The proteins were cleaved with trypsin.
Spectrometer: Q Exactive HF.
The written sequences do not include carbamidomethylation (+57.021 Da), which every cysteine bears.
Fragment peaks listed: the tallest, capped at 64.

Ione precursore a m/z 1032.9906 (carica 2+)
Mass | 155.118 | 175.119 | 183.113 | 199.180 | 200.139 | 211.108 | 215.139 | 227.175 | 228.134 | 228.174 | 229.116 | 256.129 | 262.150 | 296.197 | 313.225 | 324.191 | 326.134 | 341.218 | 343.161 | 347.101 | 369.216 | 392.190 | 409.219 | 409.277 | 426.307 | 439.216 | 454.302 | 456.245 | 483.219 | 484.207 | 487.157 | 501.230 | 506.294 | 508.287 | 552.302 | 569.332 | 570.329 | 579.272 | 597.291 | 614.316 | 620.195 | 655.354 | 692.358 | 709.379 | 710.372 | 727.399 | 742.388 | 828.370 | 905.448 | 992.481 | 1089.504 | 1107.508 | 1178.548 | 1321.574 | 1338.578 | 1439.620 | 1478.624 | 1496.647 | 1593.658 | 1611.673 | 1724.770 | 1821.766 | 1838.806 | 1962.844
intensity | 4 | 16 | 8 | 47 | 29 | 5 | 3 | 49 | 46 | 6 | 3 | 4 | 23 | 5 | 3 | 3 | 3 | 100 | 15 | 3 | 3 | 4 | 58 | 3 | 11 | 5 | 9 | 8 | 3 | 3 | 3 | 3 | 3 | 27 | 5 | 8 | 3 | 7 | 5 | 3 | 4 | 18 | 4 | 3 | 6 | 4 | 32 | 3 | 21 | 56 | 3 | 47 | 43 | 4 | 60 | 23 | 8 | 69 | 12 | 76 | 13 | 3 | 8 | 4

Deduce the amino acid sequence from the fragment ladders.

With a charge of 2+, the precursor at m/z 1032.9906 amounts to 2063.967 Da as a neutral molecule.

y series, read from the C-terminus, beginning at water plus a proton (19.018):
y1 175.119: +156.101 = R
y2 262.150: +87.031 = S
y3 409.219: +147.069 = F
y4 508.287: +99.068 = V
y5 655.354: +147.067 = F
y6 742.388: +87.034 = S
y7 905.448: +163.060 = Y
y8 992.481: +87.033 = S
y9 1107.508: +115.027 = D
y10 1178.548: +71.040 = A
y11 1338.578: +160.030 = C(+57.02)
y12 1439.620: +101.042 = T
y13 1496.647: +57.027 = G
y14 1611.673: +115.026 = D
y15 1724.770: +113.097 = L/I
y16 1838.806: +114.036 = N
Subtract the last y ion from the whole peptide (MH+): 226.17 = possibly L/I + L/I

b series read N-terminus first; origin at a proton (1.007):
b2 227.175: +226.168 = possibly L/I + L/I
b3 341.218: +114.043 = N
b4 454.302: +113.084 = L/I
b5 569.332: +115.030 = D
b7 727.399: +158.067 = a gap that could be A + S, or G + T

Together the steps give (226.168 Da)NLDGTCADSYSFVFSR, with each open stretch written as its mass. Any L could be I.

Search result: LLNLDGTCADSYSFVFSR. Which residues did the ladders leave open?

LL accounts for the 226.168 gap (calc. 226.168).
Total: 2063.962 Da calculated, 2063.967 Da from the precursor.

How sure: high, 99%
Fragment annotation:
175.119 → y1
199.180 → a2
200.139 → int(LN-CO)
227.175 → b2
228.134 → int(LN)
229.116 → int(LD)
262.150 → y2
313.225 → a3
324.191 → b3-NH3
341.218 → b3
343.161 → int(NLD)
347.101 → int(CAD)
392.190 → y3-NH3
409.219 → y3
426.307 → a4
454.302 → b4
456.245 → int(LNLD)
508.287 → y4
552.302 → b5-NH3
569.332 → b5
655.354 → y5
710.372 → b7-NH3
727.399 → b7
742.388 → y6
905.448 → y7
992.481 → y8
1089.504 → y9-H2O
1107.508 → y9
1178.548 → y10
1338.578 → y11
1439.620 → y12
1478.624 → y13-H2O
1496.647 → y13
1593.658 → y14-H2O
1611.673 → y14
1724.770 → y15
1821.766 → y16-NH3
1838.806 → y16